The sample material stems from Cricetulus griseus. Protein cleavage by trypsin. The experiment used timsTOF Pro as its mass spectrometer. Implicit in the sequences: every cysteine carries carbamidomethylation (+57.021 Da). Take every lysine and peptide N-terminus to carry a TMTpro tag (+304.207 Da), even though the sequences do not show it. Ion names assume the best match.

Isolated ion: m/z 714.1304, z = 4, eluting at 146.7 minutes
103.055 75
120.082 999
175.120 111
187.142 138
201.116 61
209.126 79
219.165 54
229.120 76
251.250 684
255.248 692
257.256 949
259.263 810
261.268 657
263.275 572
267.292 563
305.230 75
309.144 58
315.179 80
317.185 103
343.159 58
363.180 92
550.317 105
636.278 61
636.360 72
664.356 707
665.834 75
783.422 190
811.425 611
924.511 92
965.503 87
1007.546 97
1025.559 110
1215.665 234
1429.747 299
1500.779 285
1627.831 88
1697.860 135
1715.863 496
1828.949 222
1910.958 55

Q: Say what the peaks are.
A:
120.082: imm F
175.120: y1
363.180: y3
550.317: b3
636.278: y6
636.360: a4
664.356: b4
665.834: y9++
811.425: b5
924.511: b6
965.503: y15++
1007.546: b7-H2O
1025.559: b7
1215.665: y8
1429.747: y10
1500.779: y11
1697.860: y13-H2O
1715.863: y13
1828.949: y14

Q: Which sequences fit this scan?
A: STGNFLTLSQAVDKFSADGMR, probability 99%